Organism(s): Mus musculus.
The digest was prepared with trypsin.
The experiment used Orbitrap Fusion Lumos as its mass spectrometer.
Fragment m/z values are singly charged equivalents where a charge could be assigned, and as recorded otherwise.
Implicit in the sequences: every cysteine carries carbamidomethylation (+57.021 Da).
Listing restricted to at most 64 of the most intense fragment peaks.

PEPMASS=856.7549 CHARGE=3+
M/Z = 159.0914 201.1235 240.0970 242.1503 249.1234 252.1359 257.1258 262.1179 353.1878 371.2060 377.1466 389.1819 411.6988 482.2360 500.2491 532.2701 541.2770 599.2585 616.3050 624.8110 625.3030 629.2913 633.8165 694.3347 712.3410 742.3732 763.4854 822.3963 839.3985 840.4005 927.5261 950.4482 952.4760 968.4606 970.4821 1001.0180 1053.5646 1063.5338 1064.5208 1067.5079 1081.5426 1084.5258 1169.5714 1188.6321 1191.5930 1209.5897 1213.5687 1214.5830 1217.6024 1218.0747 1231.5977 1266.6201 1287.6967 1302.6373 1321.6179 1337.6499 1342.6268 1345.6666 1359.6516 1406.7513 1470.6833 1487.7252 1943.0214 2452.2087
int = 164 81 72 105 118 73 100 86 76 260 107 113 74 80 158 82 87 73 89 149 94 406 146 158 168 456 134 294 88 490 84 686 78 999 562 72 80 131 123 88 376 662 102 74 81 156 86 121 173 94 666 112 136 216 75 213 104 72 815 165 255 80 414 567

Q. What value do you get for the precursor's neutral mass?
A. Computed: 2567.243 Da. Method: (m/z − 1.00728) × 3.

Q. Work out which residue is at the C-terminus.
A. K, lysine.

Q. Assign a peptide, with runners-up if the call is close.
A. EFANHLQQLQGAFNDLIEEHSK
Reliability: 0.99

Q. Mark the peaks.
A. 371.2060 is y3, 500.2491 is y4, 629.2913 is y5, 742.3732 is y6, 970.4821 is y8, 1084.5258 is y9, 1231.5977 is y10, 616.3050 is y10 2+, 1302.6373 is y11, 1359.6516 is y12, 1487.7252 is y13, 599.2585 is b5, 712.3410 is b6, 840.4005 is b7, 968.4606 is b8, 1081.5426 is b9, 541.2770 is b9 2+, 1209.5897 is b10, 1266.6201 is b11, 633.8165 is b11 2+, 1337.6499 is b12, 353.1878 is y3-H2O, 482.2360 is y4-H2O, 952.4760 is y8-H2O, 1067.5079 is y9-NH3, 1214.5830 is y10-NH3, 1342.6268 is y12-NH3, 1470.6833 is y13-NH3, 694.3347 is b6-H2O, 822.3963 is b7-H2O, 411.6988 is b7-H2O 2+, 950.4482 is b8-H2O, 1063.5338 is b9-H2O, 1064.5208 is b9-NH3, 532.2701 is b9-H2O 2+, 1191.5930 is b10-H2O, 624.8110 is b11-H2O 2+, 625.3030 is b11-NH3 2+, 249.1234 is a2, 242.1503 is LQ internal, 257.1258 is QQ internal, 262.1179 is FN internal, 377.1466 is FND internal

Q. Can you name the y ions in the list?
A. y3, y4, y5, y6, y8, y9, y10, y11, y12 and y13.

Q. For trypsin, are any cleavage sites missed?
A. Missed cleavages: none.